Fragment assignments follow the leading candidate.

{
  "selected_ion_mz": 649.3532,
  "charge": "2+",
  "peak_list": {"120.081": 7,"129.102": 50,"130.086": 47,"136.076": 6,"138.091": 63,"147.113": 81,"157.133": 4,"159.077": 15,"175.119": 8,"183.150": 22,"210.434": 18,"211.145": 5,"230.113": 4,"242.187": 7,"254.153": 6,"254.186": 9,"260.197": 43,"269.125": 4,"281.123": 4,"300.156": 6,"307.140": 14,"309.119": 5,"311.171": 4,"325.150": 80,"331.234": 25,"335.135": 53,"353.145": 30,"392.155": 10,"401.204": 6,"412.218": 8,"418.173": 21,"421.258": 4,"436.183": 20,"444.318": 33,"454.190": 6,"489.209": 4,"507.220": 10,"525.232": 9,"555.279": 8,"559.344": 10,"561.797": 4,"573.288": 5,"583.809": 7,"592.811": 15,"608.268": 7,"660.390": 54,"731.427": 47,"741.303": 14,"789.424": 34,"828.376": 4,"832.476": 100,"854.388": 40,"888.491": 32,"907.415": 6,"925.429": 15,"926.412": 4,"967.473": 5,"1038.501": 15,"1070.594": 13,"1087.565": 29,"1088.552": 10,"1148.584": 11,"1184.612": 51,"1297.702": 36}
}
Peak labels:
147.113,y1
260.197,y2
331.234,y3
444.318,y4
559.344,y5
660.390,y6
731.427,y7
832.476,y8
1087.565,y11
1184.612,y12
592.811,y12++
211.145,b2
854.388,b9
967.473,b10
1038.501,b11
129.102,y1-H2O
130.086,y1-NH3
242.187,y2-H2O
583.809,y12-H2O++
183.150,a2
1297.702,precursor
159.077,int GT
300.156,int DLA
353.145,int PN(-nh3)GT
401.204,int ATDL
454.190,int PN(-nh3)GTT
525.232,int PN(-nh3)GTTA
Possible identities: {"LPN(-nh3)GTTATDLALK": 0.70}
Precursor neutral mass: 1296.692 Da

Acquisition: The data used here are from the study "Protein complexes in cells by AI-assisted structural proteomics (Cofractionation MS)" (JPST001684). The sample under study is from Bacillus subtilis subsp. subtilis str. 168. Proteolysis: trypsin. The instrument in this experiment was Q Exactive.